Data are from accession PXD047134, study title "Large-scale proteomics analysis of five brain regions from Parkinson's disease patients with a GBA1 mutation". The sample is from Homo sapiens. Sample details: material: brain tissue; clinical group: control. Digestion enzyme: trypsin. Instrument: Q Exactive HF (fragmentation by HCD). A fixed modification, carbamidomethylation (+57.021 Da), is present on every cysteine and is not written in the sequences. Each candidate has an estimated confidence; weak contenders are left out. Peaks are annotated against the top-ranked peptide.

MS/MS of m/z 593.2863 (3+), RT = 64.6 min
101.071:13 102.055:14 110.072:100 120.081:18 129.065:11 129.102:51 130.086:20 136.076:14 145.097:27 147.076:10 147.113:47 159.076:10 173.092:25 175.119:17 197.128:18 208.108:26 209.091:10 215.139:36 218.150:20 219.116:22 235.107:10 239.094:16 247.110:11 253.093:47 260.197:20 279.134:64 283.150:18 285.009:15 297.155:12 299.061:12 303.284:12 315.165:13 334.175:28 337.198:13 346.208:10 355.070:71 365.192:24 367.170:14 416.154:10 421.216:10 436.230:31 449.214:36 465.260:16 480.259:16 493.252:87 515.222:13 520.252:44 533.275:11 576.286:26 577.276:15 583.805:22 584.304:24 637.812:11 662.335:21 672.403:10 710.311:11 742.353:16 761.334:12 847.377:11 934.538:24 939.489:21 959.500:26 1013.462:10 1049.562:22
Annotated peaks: 147.113: y1+, 710.311: y7+, 847.377: y8+, 637.812: y13++, 129.102: y1-H2O+, 130.086: y1-NH3+, 102.055: a1+, 215.139: a2+, 110.072: imm(H)
Ranked matches: {"ELSSSSGLGLHGSSSNMK": "about even"}
Observed mass: 1776.837 Da